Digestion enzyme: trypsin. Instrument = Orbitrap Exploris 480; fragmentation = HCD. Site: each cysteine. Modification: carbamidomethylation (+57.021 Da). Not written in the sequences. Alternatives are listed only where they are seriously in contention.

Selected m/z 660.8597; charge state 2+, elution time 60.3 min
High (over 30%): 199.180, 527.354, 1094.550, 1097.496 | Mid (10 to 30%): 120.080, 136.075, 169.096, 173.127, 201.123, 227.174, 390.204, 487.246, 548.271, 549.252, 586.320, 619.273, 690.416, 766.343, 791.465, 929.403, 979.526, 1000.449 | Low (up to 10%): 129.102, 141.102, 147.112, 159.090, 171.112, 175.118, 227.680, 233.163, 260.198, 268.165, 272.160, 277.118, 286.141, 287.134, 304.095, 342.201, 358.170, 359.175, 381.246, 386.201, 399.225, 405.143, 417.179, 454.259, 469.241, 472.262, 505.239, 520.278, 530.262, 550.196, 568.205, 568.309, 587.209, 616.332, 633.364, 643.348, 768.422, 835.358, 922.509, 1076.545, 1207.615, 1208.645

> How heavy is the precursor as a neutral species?
Subtract 1.00728 from the m/z and multiply the result by 2: 1319.705 Da.

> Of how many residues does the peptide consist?
12 residues long.

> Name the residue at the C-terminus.
Lysine, i.e. K.

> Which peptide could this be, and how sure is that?
IIDGMTYPGIIK
Certainty: 99%

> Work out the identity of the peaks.
y1: 147.112
y2: 260.198
y5: 527.354
y6: 690.416
y7: 791.465
y8: 922.509
y9: 979.526
y10: 1094.550
b2: 227.174
b3: 342.201
b4: 399.225
b5: 530.262
y1-H2O: 129.102
y10-H2O: 1076.545
a2: 199.180
GI internal: 171.112
PGI internal: 268.165
IDG internal: 286.141
DGM internal: 304.095
PGII internal: 381.246
DGMT internal: 405.143
IDGM internal: 417.179
immonium Y: 136.075